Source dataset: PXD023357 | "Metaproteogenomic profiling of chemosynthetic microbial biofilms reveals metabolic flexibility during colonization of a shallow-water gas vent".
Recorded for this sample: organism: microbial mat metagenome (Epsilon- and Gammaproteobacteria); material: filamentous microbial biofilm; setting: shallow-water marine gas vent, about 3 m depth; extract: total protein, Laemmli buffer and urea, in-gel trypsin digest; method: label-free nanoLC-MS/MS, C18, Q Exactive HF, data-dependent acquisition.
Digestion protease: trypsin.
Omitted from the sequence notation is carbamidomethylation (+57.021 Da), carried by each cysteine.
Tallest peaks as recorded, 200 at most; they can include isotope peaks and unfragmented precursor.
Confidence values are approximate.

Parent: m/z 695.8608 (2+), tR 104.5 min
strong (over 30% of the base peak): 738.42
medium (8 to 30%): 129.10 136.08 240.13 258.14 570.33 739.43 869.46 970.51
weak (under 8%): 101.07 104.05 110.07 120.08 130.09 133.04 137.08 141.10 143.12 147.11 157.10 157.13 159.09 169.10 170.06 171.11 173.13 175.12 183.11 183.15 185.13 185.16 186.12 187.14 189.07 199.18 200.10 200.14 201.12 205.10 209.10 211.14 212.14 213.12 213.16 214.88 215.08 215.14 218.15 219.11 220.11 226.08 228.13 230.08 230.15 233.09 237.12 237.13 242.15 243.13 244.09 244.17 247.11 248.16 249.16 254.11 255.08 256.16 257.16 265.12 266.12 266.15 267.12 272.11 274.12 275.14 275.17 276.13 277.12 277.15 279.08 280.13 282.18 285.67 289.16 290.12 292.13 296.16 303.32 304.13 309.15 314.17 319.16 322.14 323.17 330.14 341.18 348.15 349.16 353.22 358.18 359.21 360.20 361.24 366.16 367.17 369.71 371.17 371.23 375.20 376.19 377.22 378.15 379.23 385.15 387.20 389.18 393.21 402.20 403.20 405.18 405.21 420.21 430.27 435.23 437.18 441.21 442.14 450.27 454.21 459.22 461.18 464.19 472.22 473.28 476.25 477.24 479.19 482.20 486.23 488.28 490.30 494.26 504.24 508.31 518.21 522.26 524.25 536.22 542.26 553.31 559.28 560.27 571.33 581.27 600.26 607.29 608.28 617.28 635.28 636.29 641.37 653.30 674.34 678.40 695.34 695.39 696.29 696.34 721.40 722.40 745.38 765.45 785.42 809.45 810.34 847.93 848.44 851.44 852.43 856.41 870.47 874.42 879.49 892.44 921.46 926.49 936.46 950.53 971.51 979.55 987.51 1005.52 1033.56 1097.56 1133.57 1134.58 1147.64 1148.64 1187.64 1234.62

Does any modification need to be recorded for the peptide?
None.

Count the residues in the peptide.
It contains 13 residues.

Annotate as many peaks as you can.
175.12 → y1
289.16 → y2
360.20 → y3
473.28 → y4
570.33 → y5
641.37 → y6
738.42 → y7
369.71 → y7^2
869.46 → y8
435.23 → y8^2
970.51 → y9
1133.57 → y10
1234.62 → y11
157.10 → b2
258.14 → b3
522.26 → b5
653.30 → b6
553.31 → y5-NH3
721.40 → y7-NH3
852.43 → y8-NH3
240.13 → b3-H2O
403.20 → b4-H2O
504.24 → b5-H2O
635.28 → b6-H2O
129.10 → a2
230.15 → a3
494.26 → a5
141.10 → internal PA-CO
157.13 → internal LA-CO
169.10 → internal PA
173.13 → internal VT-CO
183.11 → internal VT-H2O
183.15 → internal PL-CO
185.13 → internal LA
201.12 → internal VT
211.14 → internal PL
215.08 → internal TM-H2O
233.09 → internal TM
237.12 → internal TY-CO
247.11 → internal TY-H2O
265.12 → internal TY
266.15 → internal PAP
282.18 → internal APL
348.15 → internal TYT-H2O
353.22 → internal APLA
366.16 → internal TYT
379.23 → internal PAPL
450.27 → internal PAPLA
104.05 → immonium M
136.08 → immonium Y
137.08 → immonium Y 13C
266.12 → internal TY 13C
349.16 → internal TYT-H2O 13C
367.17 → internal TYT 13C
571.33 → y5 13C
636.29 → b6-H2O 13C
722.40 → y7-NH3 13C
739.43 → y7 13C
870.47 → y8 13C
971.51 → y9 13C
1134.58 → y10 13C

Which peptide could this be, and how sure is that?
GVTYTMPAPLANR [99%]

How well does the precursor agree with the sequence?
theoretical_mz=695.8610; error=-0.3 ppm.

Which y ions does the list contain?
y1, y2, y3, y4, y5, y6, y7, y8, y9, y10 and y11.

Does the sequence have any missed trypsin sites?
Missed cleavages: none.